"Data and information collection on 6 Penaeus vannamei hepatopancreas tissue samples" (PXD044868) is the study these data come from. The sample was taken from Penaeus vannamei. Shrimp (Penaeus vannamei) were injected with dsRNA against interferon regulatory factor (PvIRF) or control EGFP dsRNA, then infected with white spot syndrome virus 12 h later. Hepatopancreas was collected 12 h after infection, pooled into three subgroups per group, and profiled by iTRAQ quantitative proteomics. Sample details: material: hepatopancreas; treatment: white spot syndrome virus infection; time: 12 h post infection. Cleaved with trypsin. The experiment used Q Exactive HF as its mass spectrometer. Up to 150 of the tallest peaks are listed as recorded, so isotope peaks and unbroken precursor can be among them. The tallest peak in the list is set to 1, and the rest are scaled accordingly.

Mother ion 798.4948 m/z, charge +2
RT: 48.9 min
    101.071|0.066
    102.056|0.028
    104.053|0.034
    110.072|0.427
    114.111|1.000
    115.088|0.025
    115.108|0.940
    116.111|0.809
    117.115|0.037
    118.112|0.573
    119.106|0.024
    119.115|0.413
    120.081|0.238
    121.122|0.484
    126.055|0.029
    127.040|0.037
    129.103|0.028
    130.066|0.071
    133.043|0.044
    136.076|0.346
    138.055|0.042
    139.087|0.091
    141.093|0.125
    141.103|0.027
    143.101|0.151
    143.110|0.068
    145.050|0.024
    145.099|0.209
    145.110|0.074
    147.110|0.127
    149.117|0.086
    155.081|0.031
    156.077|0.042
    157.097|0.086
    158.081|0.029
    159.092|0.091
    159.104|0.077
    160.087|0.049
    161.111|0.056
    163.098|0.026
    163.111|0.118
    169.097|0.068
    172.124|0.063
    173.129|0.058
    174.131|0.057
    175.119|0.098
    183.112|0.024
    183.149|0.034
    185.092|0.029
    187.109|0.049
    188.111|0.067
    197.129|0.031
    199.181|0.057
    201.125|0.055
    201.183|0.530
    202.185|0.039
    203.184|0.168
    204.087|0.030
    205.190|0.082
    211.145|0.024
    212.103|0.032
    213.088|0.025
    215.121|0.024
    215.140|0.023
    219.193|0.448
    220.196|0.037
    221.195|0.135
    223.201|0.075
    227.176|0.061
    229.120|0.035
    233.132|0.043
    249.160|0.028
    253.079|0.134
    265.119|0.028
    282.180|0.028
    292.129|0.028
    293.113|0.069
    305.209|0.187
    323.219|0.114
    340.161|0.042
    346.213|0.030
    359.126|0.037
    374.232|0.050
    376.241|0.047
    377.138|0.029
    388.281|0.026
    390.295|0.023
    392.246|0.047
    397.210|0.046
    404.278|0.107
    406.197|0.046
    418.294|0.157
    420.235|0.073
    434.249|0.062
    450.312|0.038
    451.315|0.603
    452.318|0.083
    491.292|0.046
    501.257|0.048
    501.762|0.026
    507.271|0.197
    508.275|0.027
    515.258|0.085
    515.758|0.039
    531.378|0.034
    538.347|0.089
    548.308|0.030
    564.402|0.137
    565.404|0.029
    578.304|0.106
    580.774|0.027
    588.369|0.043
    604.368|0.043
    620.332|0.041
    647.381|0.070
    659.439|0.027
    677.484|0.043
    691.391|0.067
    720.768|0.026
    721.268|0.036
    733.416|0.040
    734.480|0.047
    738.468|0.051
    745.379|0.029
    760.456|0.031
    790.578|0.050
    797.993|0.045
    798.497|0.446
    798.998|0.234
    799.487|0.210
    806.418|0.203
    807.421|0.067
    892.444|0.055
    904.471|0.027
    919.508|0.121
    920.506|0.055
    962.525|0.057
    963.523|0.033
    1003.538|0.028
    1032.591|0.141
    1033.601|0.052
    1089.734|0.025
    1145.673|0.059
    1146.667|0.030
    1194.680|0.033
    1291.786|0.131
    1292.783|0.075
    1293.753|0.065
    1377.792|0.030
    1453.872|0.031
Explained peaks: 451.32 = y1 | 564.40 = y2 | 677.48 = y3 | 790.58 = y4 | 1089.73 = y7 | 392.25 = b1 | 507.27 = b2 | 578.30 = b3 | 691.39 = b4 | 806.42 = b5 | 919.51 = b6 | 1032.59 = b7 | 1145.67 = b8 | 798.50 = precursor^2 | 114.11 = tag reporter | 115.11 = tag reporter | 116.11 = tag reporter | 117.12 = tag reporter | 118.11 = tag reporter | 119.11 = tag reporter | 119.12 = tag reporter | 121.12 = tag reporter | 452.32 = y1+i | 508.28 = b2+i | 565.40 = y2+i | 799.00 = precursor^2+i | 807.42 = b5+i | 920.51 = b6+i | 1033.60 = b7+i | 1146.67 = b8+i
Putative IDs:
  [iTRAQ8plex]-SDAIDLLIK[iTRAQ8plex]: 99%
Mods: an iTRAQ 8-plex tag on the N-terminus and an iTRAQ 8-plex tag on K9
Monoisotopic mass: 1594.9755 Da
Share of listed intensity explained: 45%
Precursor neutral mass: 1594.975 Da
Residues whose order the peaks leave open: none